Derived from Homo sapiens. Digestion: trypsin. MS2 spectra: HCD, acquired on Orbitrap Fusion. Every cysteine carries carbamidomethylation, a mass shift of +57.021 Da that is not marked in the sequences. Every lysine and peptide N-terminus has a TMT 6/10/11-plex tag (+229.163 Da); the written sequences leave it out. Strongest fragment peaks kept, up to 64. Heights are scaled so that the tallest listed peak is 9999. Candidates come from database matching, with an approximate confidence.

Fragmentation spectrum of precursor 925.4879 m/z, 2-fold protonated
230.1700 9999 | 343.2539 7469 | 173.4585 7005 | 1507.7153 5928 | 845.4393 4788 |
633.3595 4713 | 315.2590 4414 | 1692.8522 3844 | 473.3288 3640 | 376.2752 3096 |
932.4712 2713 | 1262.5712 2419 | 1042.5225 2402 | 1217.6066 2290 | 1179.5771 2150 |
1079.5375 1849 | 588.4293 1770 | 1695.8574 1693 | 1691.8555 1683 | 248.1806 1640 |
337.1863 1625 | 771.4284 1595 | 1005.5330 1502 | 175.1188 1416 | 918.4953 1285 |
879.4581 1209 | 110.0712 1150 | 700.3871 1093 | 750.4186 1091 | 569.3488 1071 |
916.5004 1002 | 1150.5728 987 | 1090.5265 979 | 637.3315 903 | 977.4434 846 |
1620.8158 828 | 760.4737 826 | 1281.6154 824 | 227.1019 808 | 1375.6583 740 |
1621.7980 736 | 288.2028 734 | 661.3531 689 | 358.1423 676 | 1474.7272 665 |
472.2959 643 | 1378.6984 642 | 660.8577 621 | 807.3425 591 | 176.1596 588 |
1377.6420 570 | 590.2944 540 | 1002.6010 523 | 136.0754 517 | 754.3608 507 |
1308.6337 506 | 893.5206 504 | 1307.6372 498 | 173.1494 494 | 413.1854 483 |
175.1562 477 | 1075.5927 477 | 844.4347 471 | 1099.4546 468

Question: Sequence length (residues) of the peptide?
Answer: Its length is 12 residues.

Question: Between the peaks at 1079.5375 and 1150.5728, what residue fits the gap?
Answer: The spacing comes out at 71.0353. That corresponds to alanine (A), residue mass 71.0371.

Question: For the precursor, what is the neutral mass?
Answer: 1848.961 Da, from (m/z − 1.00728) × 2.

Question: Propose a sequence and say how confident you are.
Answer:
1) LPEMAFSPDCPK	0.99

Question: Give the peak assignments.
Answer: 376.2752: y1; 473.3288: y2; 633.3595: y3; 845.4393: y5; 932.4712: y6; 1079.5375: y7; 1150.5728: y8; 1281.6154: y9; 1507.7153: y11; 754.3608: y11 2+; 343.2539: b1; 569.3488: b3; 700.3871: b4; 771.4284: b5; 918.4953: b6; 1005.5330: b7; 1217.6066: b9; 1377.6420: b10; 315.2590: a1; 227.1019: int(PE); 358.1423: int(PEM); 230.1700: intact tag

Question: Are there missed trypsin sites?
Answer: No, none.